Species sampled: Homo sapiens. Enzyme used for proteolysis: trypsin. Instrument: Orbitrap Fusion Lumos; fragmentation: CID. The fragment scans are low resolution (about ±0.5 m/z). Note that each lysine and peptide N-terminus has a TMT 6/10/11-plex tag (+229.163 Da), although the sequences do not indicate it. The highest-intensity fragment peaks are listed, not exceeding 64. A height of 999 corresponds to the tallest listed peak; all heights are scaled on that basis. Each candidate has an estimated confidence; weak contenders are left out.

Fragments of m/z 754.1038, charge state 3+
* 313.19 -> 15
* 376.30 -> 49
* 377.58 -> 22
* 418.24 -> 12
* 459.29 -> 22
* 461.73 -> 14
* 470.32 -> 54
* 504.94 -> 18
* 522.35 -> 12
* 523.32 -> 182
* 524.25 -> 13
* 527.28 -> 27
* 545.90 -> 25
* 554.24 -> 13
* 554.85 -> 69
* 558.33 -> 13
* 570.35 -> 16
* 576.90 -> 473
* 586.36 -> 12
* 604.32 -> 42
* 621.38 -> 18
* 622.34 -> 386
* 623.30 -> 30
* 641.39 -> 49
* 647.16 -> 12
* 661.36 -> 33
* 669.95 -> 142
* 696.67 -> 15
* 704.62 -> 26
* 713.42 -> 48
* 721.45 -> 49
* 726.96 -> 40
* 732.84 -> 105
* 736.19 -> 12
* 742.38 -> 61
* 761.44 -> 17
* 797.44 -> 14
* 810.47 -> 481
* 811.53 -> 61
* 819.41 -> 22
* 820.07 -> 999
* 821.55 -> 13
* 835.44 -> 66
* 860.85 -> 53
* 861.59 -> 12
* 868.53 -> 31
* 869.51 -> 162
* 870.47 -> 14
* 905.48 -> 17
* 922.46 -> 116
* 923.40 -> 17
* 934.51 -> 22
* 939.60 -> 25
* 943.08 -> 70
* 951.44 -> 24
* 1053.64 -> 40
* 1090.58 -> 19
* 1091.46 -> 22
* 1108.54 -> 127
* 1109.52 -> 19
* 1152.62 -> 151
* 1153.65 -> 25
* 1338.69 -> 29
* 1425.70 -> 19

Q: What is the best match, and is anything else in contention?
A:
1. IVQALNANVWSNVVM[Oxidation]K (very high)

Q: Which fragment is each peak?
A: 376.30 y_1; 523.32 y_2; 622.34 y_3; 721.45 y_4; 835.44 y_5; 922.46 y_6; 1108.54 y_7; 554.85 y_7++; 810.47 y_12++; 570.35 b_3; 641.39 b_4; 868.53 b_6; 939.60 b_7; 1053.64 b_8; 527.28 b_8++; 1152.62 b_9; 576.90 b_9++; 1338.69 b_10; 669.95 b_10++; 713.42 b_11++; 820.07 b_13++; 869.51 b_14++; 943.08 b_15++; 1091.46 y_7-NH3; 524.25 y_2 M+1; 923.40 y_6 M+1; 1109.52 y_7 M+1; 1153.65 b_9 M+1

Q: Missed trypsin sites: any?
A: It has none.

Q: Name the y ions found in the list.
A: y1, y2, y3, y4, y5, y6, y7 and y12.